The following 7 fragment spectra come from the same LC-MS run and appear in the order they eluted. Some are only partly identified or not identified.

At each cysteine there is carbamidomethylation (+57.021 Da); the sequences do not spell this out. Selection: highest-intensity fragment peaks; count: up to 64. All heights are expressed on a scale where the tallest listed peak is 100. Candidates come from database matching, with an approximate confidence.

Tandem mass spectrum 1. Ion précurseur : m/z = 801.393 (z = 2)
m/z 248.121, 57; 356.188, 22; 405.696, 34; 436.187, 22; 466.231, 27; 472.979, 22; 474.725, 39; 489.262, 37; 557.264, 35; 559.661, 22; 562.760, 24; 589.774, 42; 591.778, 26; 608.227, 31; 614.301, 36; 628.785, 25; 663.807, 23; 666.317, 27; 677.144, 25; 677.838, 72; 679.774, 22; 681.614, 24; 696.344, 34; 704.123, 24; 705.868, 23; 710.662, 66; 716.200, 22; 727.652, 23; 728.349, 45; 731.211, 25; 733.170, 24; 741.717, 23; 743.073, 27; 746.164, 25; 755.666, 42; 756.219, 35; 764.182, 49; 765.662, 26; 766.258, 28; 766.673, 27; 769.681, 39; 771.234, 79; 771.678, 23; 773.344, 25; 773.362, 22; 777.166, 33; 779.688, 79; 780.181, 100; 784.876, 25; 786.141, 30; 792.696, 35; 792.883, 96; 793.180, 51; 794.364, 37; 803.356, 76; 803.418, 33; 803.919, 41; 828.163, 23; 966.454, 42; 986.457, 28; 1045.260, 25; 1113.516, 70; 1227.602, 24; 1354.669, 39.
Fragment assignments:
248.12: y2
489.26: y4
666.32: b6
794.36: b8
966.45: b10
1113.52: b11
557.26: b11 2+
1354.67: b13
677.84: b13 2+
728.35: b14 2+
474.73: b10-H2O 2+
792.88: p-NH3 2+
Interpretation: SKPHSEAGTAFIQTQ
Reliability: fair

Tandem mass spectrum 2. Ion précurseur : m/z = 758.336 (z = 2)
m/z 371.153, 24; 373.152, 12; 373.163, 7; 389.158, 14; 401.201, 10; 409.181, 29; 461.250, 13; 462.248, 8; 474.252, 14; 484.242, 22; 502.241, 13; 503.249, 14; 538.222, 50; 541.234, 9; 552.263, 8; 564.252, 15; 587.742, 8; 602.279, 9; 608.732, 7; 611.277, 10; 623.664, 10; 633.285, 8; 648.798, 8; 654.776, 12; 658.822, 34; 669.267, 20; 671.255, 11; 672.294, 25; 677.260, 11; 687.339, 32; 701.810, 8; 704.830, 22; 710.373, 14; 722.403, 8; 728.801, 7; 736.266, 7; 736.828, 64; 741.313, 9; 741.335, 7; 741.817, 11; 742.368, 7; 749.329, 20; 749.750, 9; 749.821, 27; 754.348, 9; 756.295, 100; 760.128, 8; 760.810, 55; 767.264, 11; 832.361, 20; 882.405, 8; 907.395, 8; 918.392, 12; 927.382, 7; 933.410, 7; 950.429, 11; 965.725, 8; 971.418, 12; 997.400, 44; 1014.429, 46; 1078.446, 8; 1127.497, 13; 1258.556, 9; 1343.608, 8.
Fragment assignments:
409.18: y3
538.22: y4
669.27: y5
756.30: y6
927.38: y7
1014.43: y8
1127.50: y9
564.25: y9 2+
1343.61: y11
672.29: y11 2+
389.16: b4
502.24: b5
950.43: y8-CH4SO
997.40: y8-NH3
371.15: b4-H2O
484.24: b5-H2O
742.37: b7-H2O
474.25: a5
749.33: p-H2O 2+
749.82: p-NH3 2+
401.20: ASEL internal
Interpretation: TASELSK(carb)SMESM(ox)R
Reliability: good
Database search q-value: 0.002
Order taken from the database: T1-A2, S3-E4, S11-R13

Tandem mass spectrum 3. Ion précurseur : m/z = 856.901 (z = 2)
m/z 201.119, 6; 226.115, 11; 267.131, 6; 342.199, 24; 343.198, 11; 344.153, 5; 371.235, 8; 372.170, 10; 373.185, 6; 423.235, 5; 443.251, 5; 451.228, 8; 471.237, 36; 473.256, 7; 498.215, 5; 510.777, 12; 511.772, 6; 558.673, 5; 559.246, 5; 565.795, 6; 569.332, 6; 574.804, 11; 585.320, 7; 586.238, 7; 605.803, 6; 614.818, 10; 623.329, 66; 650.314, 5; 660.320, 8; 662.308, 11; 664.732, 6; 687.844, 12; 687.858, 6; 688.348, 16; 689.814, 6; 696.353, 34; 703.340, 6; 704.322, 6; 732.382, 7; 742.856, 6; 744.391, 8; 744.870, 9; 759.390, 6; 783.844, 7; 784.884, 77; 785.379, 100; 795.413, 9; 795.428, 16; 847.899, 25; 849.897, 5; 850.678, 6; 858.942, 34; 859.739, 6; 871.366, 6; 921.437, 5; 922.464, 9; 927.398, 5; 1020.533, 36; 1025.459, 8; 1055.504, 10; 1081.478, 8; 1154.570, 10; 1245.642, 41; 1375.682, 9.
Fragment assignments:
732.38: y7
1055.50: y10
1154.57: y11
784.88: y15 2+
559.25: b6
650.31: y12-H2O 2+
847.90: p-H2O 2+
785.38: y15 2+ 13C
Interpretation: GSPPGYVGHEEGGQLTK
Reliability: tentative

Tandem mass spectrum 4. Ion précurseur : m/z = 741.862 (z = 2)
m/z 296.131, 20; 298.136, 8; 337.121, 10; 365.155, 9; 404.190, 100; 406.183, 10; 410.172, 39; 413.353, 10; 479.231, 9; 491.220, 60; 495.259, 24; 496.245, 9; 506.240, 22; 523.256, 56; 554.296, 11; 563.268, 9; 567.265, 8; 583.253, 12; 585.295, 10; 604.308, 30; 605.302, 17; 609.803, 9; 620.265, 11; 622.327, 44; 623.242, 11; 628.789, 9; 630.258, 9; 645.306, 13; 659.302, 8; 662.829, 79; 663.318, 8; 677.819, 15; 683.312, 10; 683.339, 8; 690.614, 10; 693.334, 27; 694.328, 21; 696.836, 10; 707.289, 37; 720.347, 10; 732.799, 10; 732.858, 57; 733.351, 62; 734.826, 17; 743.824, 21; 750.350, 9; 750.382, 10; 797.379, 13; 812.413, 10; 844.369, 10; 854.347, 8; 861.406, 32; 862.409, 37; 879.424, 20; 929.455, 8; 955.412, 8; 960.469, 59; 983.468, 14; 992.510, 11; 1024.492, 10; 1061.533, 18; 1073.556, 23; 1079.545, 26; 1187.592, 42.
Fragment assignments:
404.19: y3
491.22: y4
604.31: y5
733.35: y6
861.41: y7
960.47: y8
1073.56: y9
1187.59: y10
662.83: y11 2+
296.13: b3
410.17: b4
523.26: b5
622.33: b6
750.38: b7
879.42: b8
992.51: b9
1079.55: b10
844.37: y7-NH3
585.30: y10-H2O 2+
506.24: b5-NH3
605.30: b6-NH3
862.41: b8-NH3
1061.53: b10-H2O
495.26: a5
732.86: p-H2O 2+
Interpretation: TGHNIVQELSPCK
Reliability: firm
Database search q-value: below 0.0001
Cleavage: one end was not made by the enzyme
Order taken from the database: T1-G2, P11-K13

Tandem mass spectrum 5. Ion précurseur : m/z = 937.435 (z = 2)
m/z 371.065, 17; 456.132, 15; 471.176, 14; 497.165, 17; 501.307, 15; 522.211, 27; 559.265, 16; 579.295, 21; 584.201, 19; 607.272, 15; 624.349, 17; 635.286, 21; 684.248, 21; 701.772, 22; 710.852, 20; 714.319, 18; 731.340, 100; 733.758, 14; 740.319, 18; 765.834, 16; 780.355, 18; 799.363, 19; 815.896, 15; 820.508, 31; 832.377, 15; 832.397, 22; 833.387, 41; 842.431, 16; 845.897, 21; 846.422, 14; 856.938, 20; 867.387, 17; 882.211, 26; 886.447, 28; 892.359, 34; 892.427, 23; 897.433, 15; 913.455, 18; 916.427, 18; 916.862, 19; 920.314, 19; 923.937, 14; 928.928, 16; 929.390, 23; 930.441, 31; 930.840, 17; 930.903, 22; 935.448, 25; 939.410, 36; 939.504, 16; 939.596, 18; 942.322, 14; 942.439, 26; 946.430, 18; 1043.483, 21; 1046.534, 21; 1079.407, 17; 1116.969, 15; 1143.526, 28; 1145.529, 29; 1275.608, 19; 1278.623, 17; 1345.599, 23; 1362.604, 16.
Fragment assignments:
731.34: y6
832.40: y7
1046.53: y9
815.90: y14 2+
714.32: b6
1143.53: b10
916.43: y8-NH3
928.93: p-NH3 2+
Interpretation: WGQDINNLTTPLECGR
Reliability: tentative

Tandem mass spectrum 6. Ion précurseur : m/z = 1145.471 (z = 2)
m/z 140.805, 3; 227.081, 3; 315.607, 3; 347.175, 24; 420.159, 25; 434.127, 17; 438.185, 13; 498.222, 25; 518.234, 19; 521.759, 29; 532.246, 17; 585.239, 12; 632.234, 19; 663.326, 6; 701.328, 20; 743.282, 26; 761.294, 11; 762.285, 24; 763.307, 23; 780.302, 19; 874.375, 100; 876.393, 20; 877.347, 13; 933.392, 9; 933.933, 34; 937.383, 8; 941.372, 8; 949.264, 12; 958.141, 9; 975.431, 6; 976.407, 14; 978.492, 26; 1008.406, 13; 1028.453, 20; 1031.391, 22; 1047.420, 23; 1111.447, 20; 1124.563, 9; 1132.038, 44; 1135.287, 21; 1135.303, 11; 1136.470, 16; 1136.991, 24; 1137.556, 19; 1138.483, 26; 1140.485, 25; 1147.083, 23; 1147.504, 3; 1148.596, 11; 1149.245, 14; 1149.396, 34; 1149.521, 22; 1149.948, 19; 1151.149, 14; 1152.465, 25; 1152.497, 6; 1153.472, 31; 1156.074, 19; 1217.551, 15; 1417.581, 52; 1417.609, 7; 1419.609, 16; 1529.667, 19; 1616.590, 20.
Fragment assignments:
438.19: y3
941.37: y7
1152.50: y9
1529.67: y12
1047.42: y17 2+
761.29: b7
874.38: b8
975.43: b9
1138.48: b10
743.28: b7-H2O
1217.55: b11-H2O
1136.47: p-H2O 2+
1136.99: p-NH3 2+
Interpretation: PVCGTDMITYPNECTLCMK
Reliability: fair

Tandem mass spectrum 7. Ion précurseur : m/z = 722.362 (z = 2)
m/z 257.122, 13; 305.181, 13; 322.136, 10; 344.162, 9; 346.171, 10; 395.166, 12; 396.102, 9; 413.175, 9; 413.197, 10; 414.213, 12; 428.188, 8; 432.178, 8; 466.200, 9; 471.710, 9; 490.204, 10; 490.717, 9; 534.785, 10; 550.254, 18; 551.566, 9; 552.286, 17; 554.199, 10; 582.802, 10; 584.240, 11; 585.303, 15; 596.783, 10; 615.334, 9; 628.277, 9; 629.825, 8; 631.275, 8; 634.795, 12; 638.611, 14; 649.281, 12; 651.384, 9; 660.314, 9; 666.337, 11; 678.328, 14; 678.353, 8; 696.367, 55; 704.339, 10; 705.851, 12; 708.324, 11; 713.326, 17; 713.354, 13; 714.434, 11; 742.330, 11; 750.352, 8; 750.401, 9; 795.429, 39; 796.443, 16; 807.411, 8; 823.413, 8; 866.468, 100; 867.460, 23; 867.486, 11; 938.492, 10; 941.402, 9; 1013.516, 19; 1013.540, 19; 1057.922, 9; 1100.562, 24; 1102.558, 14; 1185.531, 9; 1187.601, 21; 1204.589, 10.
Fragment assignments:
696.37: y5
795.43: y6
866.47: y7
1013.54: y8
1100.56: y9
1187.60: y10
629.83: y11 2+
257.12: b4
344.16: b5
649.28: b8
678.35: y5-H2O
585.30: y10-H2O 2+
678.33: y13-NH3 2+
413.18: b6-H2O
631.28: b8-H2O
713.35: p-H2O 2+
322.14: SSF internal
Interpretation: AGGASSFAVYSLWK
Reliability: firm
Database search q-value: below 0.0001
Cleavage: one end was not made by the enzyme
Order taken from the database: A1-G3, Y10-K14

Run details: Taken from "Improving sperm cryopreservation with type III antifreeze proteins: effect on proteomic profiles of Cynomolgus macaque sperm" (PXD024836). Washed sperm were sonicated in lysis buffer, and protein was quantified by BCA and digested with trypsin. Peptides were separated on a 25 cm C18 column with a nanoElute UHPLC and analysed label-free on a timsTOF Pro in PASEF mode. Conditions of this sample: organism: Macaca fascicularis; material: sperm. Digest: trypsin. The mass spectrometer was timsTOF Pro.